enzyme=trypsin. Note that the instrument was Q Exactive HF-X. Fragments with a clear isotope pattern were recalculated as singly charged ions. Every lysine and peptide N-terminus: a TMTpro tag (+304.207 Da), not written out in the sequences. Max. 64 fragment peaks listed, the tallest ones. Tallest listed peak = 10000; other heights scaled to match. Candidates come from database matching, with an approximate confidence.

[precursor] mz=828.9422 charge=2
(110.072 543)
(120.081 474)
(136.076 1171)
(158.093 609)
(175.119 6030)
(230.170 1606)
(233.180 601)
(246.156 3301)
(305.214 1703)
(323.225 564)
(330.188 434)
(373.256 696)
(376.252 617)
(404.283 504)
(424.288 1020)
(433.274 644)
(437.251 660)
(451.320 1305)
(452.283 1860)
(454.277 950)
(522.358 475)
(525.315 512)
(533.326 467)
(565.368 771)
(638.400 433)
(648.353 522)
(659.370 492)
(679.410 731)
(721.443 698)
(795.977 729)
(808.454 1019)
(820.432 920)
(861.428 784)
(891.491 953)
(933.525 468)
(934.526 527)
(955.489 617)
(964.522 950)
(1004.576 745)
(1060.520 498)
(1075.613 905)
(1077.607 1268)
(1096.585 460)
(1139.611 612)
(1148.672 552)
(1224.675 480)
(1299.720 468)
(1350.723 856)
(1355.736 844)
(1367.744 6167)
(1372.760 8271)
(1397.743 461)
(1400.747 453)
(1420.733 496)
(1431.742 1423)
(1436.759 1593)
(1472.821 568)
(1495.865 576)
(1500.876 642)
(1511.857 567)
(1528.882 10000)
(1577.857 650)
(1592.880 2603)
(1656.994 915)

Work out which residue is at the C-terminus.
Arginine, written R.

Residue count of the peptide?
Its length is 11 residues.

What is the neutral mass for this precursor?
Neutral mass: 1655.870 Da; formula: (m/z − 1.00728) × 2.

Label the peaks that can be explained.
y1 at 175.119, b1 at 452.283, tag ion at 305.214, a1 at 424.288, b4 at 808.454, b5-64 at 891.491, y4-64 at 454.277, precursor-17^2+ at 820.432, b7-64 at 1075.613, b2 at 565.368, b6-64 at 1004.576, b3 at 679.410, b5 at 955.489, b7 at 1139.611, y1-17 at 158.093, y5-64 at 525.315, imm(F) at 120.081, y6-64 at 638.400

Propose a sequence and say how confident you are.
FLNEM[Oxidation]IAPVM[Oxidation]R (prob. 0.99)

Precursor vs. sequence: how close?
The expected m/z is 828.9423, making the error -0.1 ppm.

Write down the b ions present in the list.
b1, b2, b3, b4, b5 and b7.

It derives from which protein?
Prenylcysteine oxidase 1 (PCYOX1, Q9UHG3), residues 212 to 222.